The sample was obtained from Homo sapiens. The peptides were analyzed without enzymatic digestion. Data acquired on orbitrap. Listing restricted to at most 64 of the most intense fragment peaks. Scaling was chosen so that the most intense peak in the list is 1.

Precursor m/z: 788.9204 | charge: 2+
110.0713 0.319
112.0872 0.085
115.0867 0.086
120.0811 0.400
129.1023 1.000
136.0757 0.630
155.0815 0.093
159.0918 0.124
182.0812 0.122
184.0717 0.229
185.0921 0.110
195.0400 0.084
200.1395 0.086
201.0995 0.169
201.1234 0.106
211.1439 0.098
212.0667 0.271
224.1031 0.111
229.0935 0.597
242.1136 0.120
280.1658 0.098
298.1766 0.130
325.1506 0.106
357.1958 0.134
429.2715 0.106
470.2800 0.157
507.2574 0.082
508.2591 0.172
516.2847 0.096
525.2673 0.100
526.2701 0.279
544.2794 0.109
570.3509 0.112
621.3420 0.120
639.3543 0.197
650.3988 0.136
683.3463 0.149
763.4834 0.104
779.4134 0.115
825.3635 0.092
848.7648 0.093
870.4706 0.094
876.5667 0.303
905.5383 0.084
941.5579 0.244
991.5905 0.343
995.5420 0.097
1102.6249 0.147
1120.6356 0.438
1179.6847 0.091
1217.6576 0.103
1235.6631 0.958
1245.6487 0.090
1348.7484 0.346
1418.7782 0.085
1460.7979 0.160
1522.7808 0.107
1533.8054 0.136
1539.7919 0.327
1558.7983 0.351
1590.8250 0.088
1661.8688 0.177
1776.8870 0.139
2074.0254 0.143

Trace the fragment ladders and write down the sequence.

The precursor sits at m/z 788.9204 with charge 2+, so the neutral mass is 1575.826 Da.

In the y series, reading runs from the C-terminus and begins at water plus a proton (19.018):
y1 182.0812: +163.0634 = Y
y? 650.3988: +468.3176 = a gap, not read here
y? 763.4834: +113.0846 = L/I
y? 876.5667: +113.0833 = L/I
y? 991.5905: +115.0238 = D
y? 1120.6356: +129.0451 = E
y? 1235.6631: +115.0275 = D
y? 1348.7484: +113.0853 = L/I
Last y -> MH+ (whole peptide): 228.09 = a gap that could be M + P, or N + N

These steps get as far as <gap 228.09>LDEDLL<gap 468.3176>Y, leaving the gaps open. Any L could be I.

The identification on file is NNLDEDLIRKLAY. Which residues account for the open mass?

228.09 Da is NN, whose residues add up to 228.086.
468.3176 Da is RKLA, whose residues add up to 468.317.
Calculated mass 1575.826 Da; observed 1575.826 Da.

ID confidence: secure
Annotation: y1 +Y 182.0812 | y5 650.3988 | y6 +I 763.4834 | y7 +L 876.5667 | y8 +D 991.5905 | y9 +E 1120.6356 | y10 +D 1235.6631 | y11 +L 1348.7484 | b2 +NN 229.0935 | y9-H2O 1102.6249 | y10-H2O 1217.6576 | b2-NH3 212.0667 | b3-NH3 325.1506 | a2 201.0995 | R-NH3 immonium 112.0872 | Y immonium 136.0757